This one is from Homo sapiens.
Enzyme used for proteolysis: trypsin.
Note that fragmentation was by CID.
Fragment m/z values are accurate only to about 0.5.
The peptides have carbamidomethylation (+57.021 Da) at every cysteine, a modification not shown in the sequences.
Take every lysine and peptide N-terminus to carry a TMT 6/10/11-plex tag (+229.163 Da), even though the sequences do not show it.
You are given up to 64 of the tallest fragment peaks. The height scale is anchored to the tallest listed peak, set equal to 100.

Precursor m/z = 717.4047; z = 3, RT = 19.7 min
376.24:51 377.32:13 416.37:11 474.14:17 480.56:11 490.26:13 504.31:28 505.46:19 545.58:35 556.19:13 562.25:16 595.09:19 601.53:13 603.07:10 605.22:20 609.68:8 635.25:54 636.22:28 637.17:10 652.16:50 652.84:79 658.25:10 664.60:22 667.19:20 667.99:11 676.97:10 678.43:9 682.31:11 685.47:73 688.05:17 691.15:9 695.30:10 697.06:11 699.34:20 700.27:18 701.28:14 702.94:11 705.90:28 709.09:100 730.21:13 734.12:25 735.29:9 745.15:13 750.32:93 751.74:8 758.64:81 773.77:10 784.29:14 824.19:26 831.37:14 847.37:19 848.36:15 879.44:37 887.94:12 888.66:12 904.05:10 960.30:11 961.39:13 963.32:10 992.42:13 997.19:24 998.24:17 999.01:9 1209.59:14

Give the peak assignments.
y1 +K 376.24; y2 +Q 504.31; y3 +M 635.25; y5 +LV 847.37; b3 +DKE 831.37; b3 2+ 416.37; b4 +E 960.30; b5 2+ +E 545.58; b7 2+ +VD 652.84; b8 2+ +L 709.09; b9 2+ +V 758.64; b10 2+ +M 824.19; b11 2+ +Q 887.94; y1 isotope 377.32; y3 isotope 636.22

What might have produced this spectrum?
DKEEEVDLVMQK
ID confidence: 0.99

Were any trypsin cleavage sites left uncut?
It contains 1, located after K2.

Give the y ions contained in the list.
y1, y2, y3 and y5.

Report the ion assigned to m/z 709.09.
The peak at m/z 709.09 belongs to b8 2+, i.e. the first 8 residues (DKEEEVDL), charge 2+.

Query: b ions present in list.
b3, b4, b5, b7, b8, b9, b10 and b11.